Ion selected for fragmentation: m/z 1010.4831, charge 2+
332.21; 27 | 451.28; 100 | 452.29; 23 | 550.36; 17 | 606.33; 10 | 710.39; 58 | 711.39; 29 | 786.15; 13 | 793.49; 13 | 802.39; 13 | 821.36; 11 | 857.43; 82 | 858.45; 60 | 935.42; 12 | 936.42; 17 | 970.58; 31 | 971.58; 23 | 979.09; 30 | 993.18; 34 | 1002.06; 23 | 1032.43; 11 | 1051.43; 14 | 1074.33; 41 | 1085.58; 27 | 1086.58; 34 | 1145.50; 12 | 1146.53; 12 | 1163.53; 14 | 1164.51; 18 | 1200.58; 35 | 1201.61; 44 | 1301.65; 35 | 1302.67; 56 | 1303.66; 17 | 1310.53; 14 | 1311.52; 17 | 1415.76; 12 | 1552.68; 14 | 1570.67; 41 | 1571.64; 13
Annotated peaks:
m/z 451.28: y1 +K[+304.2071]
m/z 550.36: y2 +V
m/z 710.39: y3 +C[+57.0215]
m/z 857.43: y4 +M[+15.9949]
m/z 970.58: y5 +I
m/z 1085.58: y6 +D
m/z 1200.58: y7 +D
m/z 1301.65: y8 +T
m/z 606.33: b5
m/z 935.42: b8 +LTD
m/z 1163.53: b10 +DI
m/z 1310.53: b11 +M[+15.9949]
m/z 802.39: b7-H2O
m/z 1032.43: b9-H2O
m/z 1145.50: b10-H2O
m/z 452.29: y1 iso1
m/z 711.39: y3 iso1
m/z 971.58: y5 iso1
Interpretation: FLDDDLTDDIM[+15.9949]C[+57.0215]VK[+304.2071] 0.99
Modifications: oxidation on M11, carbamidomethylation on C12 and a TMTpro tag on K14
Chemical formula: C80[13C]7H139N17[15N]2O31S2
Precursor mass error: +0.7 ppm
Backbone bonds with an ion: 9 of 13
Organism: Bos taurus
Neutral mass: 2018.952 Da

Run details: The sample was prepared from Homo sapiens. Digestion of the proteins employed trypsin. MS instrument: Q Exactive HF | fragmentation: CID. Low-resolution MS/MS; allow 0.5 m/z on fragment masses.